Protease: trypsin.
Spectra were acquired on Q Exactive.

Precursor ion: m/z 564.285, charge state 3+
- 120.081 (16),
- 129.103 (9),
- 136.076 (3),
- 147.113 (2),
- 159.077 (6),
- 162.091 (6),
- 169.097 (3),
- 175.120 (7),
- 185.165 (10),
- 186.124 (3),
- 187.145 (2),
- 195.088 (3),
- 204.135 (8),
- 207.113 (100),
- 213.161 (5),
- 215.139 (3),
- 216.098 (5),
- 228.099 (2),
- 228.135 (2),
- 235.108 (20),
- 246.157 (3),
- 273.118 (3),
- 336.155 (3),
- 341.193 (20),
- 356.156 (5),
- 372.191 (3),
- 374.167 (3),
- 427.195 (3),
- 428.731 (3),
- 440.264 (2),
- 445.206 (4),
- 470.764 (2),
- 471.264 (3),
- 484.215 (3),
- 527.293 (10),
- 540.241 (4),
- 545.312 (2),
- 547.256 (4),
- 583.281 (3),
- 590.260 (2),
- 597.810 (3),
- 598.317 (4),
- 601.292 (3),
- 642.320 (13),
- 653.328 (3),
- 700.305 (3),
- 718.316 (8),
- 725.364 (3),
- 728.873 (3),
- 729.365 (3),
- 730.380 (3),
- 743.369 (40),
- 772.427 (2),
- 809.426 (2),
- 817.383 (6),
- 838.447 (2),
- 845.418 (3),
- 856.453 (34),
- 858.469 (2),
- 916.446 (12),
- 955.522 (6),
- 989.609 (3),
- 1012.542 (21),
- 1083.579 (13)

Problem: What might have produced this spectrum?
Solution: SFTGSQAGVITDSVHGK (prob. 0.99)

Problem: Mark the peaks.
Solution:
- y1, 147.113
- y2, 204.135
- y3, 341.193
- y4, 440.264
- y5, 527.293
- y6, 642.320
- y7, 743.369
- y7++, 372.191
- y8, 856.453
- y8++, 428.731
- y9, 955.522
- y10, 1012.542
- y11, 1083.579
- y15++, 728.873
- b2, 235.108
- b3, 336.155
- y1-H2O, 129.103
- y2-H2O, 186.124
- y7-H2O, 725.364
- y8-H2O, 838.447
- y12-NH3++, 597.810
- b6-H2O, 590.260
- b8-H2O, 718.316
- b9-H2O, 817.383
- a2, 207.113
- internal TG, 159.077
- internal VI-CO, 185.165
- internal IT-CO, 187.145
- internal HG, 195.088
- internal VI, 213.161
- internal IT, 215.139
- internal SQ, 216.098
- internal AGV, 228.135
- internal GSQ, 273.118
- internal TGSQ, 374.167
- F immonium, 120.081
- y12-NH3++ M+1, 598.317

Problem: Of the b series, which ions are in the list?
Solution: b2 and b3.

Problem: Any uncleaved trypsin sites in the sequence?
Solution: None present.

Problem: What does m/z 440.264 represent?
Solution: The peak at m/z 440.264 is assigned to y4, which represents the last 4 residues (VHGK), charge 1+.